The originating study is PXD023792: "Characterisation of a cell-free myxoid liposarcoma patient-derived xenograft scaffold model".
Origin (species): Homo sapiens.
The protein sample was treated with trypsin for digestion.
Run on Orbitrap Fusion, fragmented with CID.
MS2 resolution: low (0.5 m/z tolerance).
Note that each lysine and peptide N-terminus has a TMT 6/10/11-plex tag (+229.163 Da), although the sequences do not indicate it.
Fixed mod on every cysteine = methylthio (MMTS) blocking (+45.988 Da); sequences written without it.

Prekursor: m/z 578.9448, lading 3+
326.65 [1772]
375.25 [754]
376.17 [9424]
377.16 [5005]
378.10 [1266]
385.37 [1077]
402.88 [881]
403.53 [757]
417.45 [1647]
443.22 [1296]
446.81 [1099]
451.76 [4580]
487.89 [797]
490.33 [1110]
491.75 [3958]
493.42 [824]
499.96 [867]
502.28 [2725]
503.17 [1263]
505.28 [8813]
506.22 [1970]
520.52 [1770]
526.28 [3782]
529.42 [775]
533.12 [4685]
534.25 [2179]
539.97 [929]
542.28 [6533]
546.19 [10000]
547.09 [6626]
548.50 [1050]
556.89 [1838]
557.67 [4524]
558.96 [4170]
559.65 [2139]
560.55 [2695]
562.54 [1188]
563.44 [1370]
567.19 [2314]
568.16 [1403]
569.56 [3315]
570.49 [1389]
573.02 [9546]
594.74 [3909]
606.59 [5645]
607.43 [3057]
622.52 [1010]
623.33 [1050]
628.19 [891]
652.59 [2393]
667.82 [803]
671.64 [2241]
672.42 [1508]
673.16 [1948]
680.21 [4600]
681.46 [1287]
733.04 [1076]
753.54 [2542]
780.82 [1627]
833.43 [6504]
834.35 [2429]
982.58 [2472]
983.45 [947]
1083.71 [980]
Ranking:
1. FCPPLCTM[Oxidation]EK | confident
Elemental formula: C69[13C]8H125N13[15N]2O19S5 | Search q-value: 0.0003 | Protein: Isobutyryl-CoA dehydrogenase, mitochondrial (ACAD8, Q9UKU7) | Residues: 145-154 | Organism: Homo sapiens | Measured neutral mass: 1733.813 Da
Annotated peaks: precursor-H2O+++ at 573.02, y1 at 376.17, y2 at 505.28, b7++ at 542.28, b5 at 833.43, b9++ or y9++ at 680.21, y5++ at 451.76, b6++ at 491.75, b2 at 526.28, y4 at 753.54, b6 at 982.58, b5 isotope at 834.35, y2 isotope at 506.22, y7++ at 556.89, b5++ at 417.45, b3 at 623.33, b6 isotope at 983.45